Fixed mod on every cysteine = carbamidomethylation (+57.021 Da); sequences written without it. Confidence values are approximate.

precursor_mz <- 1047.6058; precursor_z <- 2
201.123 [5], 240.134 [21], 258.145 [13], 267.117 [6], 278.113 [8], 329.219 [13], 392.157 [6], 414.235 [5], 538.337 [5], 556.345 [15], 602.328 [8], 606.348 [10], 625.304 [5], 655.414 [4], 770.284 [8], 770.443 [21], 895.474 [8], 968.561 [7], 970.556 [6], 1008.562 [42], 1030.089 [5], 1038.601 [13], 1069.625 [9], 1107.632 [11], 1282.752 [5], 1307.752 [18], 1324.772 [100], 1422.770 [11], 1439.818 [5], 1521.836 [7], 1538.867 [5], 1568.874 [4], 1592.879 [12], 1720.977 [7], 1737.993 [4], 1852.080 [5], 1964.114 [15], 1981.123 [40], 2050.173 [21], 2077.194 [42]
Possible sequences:
- VTGVKAVDSLVPIGRGQREL [90%]
PTMs: none
Error: +0.6 ppm
Intensity explained: 62%
Bonds covered: 9 of 19
Source protein: ATP synthase subunit alpha, mitochondrial (atp-1, Q9XXK1)
Species: Caenorhabditis elegans
Residues whose order the peaks leave open: V1-T2, K5-A6, S9-L10, P12-R15, G16-L20
Annotated peaks: 201.12: b2; 240.13: b3-18; 258.15: b3; 414.24: internal KAVD; 538.34: b6-18; 556.35: b6; 602.33: y5; 655.41: b7; 770.44: b8; 970.56: b10; 1008.56: y9-17; 1038.60: precursor-18(2+); 1069.63: b11; 1107.63: y10-17; 1307.75: y12-17; 1324.77: y12; 1422.77: y13-17; 1521.84: y14-17; 1538.87: y14; 1592.88: y15-17; 1720.98: y16-17; 1737.99: y16

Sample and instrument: Sample species: Caenorhabditis elegans. Experimental condition: strain: syp-4::ha(ie29); gfp::cosa-1(meIs8); genotype: HA-tagged SYP-4, GFP-tagged COSA-1; material: meiotic nuclei from germline; time: young adult (48 hours after L1); medium: peptone-enriched nematode growth medium with E. coli OP50; treatment: bait: anti-HA antibody (SYP-4::HA); extract: anti-HA immunoprecipitation, in-gel digestion. Enzyme: chymotrypsin.